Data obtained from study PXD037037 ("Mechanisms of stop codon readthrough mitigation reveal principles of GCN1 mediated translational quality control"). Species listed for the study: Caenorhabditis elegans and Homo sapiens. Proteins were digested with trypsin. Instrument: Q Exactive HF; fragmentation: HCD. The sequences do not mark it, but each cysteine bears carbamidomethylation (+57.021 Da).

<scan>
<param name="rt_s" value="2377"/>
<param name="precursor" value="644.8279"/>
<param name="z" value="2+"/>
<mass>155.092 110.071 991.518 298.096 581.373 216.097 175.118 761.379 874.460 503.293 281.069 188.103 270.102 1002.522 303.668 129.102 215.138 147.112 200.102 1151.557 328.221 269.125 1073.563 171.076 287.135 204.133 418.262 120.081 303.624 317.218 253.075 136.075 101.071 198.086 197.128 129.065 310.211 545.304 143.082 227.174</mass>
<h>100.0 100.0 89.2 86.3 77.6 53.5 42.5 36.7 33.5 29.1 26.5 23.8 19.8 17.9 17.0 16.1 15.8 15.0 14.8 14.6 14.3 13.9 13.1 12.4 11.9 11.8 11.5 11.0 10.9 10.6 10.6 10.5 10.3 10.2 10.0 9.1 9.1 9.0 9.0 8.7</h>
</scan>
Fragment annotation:
175.118	y1 +R
545.304	y4 +QLE
761.379	y6 +SE
874.460	y7 +L
1002.522	y8 +Q
1073.563	y9 +A
216.097	b2 +NT
287.135	b3 +A
198.086	b2-H2O
269.125	b3-H2O
188.103	a2
101.071	Imm-Q
What it could be:
1. NTAQLSEQLER, confident
PTMs: none; Chemical formula: C52H89N17O21; Precursor error: -0.5 ppm; Share of listed intensity explained: 26%; Cleavages seen: 6 of 10; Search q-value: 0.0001; Protein match: Golgin-45 (BLZF1, Q9H2G9); Residues: 197-207; Organism: Homo sapiens